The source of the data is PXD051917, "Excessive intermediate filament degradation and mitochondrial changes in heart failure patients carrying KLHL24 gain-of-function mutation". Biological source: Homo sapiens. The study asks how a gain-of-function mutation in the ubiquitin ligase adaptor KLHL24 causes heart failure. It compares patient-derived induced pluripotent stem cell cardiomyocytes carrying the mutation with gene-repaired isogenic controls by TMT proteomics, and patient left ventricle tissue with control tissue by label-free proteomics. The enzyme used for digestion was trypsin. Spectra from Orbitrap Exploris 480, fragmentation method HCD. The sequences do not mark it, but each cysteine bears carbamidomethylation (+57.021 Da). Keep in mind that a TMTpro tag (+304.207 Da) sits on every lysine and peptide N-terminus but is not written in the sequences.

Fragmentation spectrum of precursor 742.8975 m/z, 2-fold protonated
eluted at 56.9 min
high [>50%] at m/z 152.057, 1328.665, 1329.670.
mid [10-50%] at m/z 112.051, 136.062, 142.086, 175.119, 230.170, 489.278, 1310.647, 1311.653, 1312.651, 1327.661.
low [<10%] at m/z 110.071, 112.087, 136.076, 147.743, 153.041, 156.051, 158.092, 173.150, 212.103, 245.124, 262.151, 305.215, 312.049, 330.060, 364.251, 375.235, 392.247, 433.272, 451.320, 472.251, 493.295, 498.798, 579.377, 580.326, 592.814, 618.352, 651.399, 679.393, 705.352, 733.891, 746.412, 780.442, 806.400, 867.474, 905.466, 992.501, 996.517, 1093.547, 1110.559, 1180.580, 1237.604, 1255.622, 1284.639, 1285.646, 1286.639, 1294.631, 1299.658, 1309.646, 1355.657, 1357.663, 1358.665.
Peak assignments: y1 = 175.119, y4 = 489.278, b4 = 679.393, b3 = 580.326, intact tag = 305.215, y1-NH3 = 158.092, b1 = 392.247, y10 = 1093.547, b7 = 996.517, imm R-NH3 = 112.087, y9 = 992.501, a1 = 364.251, b5 = 780.442, y4-NH3 = 472.251, y2 = 262.151, b8 = 1110.559, y7 = 806.400, y2-NH3 = 245.124, y6 = 705.352, a4 = 651.399, y3 = 375.235, y8 = 905.466, b2 = 493.295, b6 = 867.474, p-H2O(2+) = 733.891
Potential peptides:
#1 STSVTSENLSR: confident
Precursor mass error: +0.1 ppm; Backbone bonds with an ion: 10 of 10; Organism: Homo sapiens; Observed mass: 1483.780 Da; Termini: one end was not made by the enzyme